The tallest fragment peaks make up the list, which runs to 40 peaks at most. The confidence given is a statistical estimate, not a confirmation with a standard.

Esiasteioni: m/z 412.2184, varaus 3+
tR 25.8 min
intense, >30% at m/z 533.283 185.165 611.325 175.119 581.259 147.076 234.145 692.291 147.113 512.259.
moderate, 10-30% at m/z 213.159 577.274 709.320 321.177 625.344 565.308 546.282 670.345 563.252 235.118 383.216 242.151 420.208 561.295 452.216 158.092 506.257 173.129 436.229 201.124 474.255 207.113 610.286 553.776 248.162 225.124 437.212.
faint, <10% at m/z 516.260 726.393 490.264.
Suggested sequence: KGIEHHPNFR
Conf.: very strong, 99%
PTMs: none; Elemental formula: C55H83N19O14; Calculated mass: 1233.6367 Da; Mass error: -2.7 ppm; Share of listed intensity explained: 26%; Bonds covered: 5 of 9; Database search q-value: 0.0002; Protein match: Bifunctional UDP-N-acetylglucosamine 2-epimerase/N-acetylmannosamine kinase (Gne, O35826); Position in protein: 268-277; Species: Rattus norvegicus; Measured neutral mass: 1233.633 Da
Fragment annotation: 158.09 y1-NH3, 175.12 y1, 436.23 y3, 437.21 int GIEH, 516.26 y4-NH3, 533.28 y4, 553.78 y9++, 565.31 b5, 670.35 y5

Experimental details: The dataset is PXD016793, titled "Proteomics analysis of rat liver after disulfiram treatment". Species sampled: Rattus norvegicus. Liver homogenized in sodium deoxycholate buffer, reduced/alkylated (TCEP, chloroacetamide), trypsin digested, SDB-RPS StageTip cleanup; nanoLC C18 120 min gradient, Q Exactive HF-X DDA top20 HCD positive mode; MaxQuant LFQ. Sample conditions: strain: Sprague-Dawley; material: liver; treatment: disulfiram; dose: 100 mg/kg body weight; medium: standard diet; time: 12 weeks. Digested with trypsin. Note that fragmentation was by HCD.